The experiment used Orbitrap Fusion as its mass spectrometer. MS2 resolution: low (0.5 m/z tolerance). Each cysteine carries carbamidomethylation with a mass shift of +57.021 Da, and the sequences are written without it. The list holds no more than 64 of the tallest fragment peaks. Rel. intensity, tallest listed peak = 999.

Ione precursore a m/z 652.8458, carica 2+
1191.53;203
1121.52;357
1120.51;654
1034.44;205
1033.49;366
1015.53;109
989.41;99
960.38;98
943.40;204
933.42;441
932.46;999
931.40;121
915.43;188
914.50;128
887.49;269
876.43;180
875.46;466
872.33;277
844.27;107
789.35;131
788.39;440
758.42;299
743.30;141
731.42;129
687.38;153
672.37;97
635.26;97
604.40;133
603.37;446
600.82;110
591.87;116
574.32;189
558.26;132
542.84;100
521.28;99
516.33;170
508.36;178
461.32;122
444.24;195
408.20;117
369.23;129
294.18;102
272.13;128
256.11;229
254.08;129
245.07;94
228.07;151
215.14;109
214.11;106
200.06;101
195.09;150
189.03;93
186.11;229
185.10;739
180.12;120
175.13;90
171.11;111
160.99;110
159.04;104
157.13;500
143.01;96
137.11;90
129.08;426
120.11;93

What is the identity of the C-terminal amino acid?
R (arginine).

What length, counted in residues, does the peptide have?
Length: 13 residues.

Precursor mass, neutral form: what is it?
1303.677 Da, where the mass equals 2 times (m/z − 1.00728).

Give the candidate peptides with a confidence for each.
LASTGSGQSFLAR(+10)
Confidence: 0.99

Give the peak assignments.
y9	932.46
y1 or b2	185.10
y11	1120.51
a2	157.13
y8	875.46
y5	603.37
y9 isotope	933.42
y7	788.39
y10	1033.49
y11 isotope	1121.52
y2	256.11
y10 isotope	1034.44
y12	1191.53
b7	574.32
y9-NH3	915.43
y8 isotope	876.43
y4	516.33
y5 isotope	604.40
y6	731.42
y3	369.23
b3-H2O	254.08
b3	272.13
y10-H2O	1015.53
imm. F	120.11

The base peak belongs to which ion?
The ion y9 accounts for m/z 932.46: the last 9 residues (GSGQSFLAR), charge 1+.

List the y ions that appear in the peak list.
y2, y3, y4, y5, y6, y7, y8, y9, y10, y11 and y12.

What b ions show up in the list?
b3 and b7.

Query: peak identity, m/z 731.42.
m/z: 731.42 | Ion: y6 | Description: the last 6 residues (QSFLAR), charge 1+